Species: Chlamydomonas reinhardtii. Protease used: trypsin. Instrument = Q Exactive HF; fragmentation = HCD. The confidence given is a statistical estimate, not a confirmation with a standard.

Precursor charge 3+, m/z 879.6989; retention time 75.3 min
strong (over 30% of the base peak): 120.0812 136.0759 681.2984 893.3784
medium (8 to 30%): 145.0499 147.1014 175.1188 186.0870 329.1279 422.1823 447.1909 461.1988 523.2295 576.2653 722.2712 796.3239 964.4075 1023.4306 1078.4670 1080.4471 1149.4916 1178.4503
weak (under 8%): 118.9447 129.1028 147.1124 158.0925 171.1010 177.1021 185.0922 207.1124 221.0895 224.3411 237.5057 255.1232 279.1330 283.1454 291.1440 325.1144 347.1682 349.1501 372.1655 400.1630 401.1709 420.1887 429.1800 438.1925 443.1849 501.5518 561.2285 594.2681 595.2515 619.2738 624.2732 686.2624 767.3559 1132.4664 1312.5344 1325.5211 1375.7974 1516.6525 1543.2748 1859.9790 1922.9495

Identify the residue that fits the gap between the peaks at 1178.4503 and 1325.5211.
The observed gap, 147.0708, agrees with the residue mass of phenylalanine (F), 147.0684.

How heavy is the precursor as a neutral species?
First m/z − 1.00728, then × 3: 2636.075 Da.

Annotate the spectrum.
175.12 is y1; 422.18 is y3; 523.23 is y4; 594.27 is y5; 681.30 is y6; 796.32 is y7; 893.38 is y8; 447.19 is y8^2; 964.41 is y9; 1078.47 is y10; 1149.49 is y11; 1516.65 is y14; 461.20 is b5; 722.27 is b7; 1178.45 is b12; 1325.52 is b13; 158.09 is y1-NH3; 576.27 is y5-H2O; 438.19 is y8-H2O^2; 1132.47 is y11-NH3; 1080.45 is y20-NH3^2; 443.18 is b5-H2O; 186.09 is AN internal; 329.13 is PC(cam)A internal; 347.17 is AAGF internal; 349.15 is YAN internal; 400.16 is PC(cam)AA internal; 420.19 is YANA internal; 120.08 is Imm-F; 136.08 is Imm-Y

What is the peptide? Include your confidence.
#1 TGSSQC(cam)TPC(cam)AAGFYANAPDSATSC(cam)R: 0.99

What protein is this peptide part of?
Mastigoneme-like protein (Q8LRM7), residues 1752 to 1776 (other genes whose proteins hold it: 1).

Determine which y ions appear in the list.
y1, y3, y4, y5, y6, y7, y8, y9, y10, y11 and y14.

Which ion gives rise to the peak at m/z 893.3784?
Peak at m/z 893.3784, assigned y8: the last 8 residues (PDSATSCR), charge 1+.

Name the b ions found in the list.
b5, b7, b12 and b13.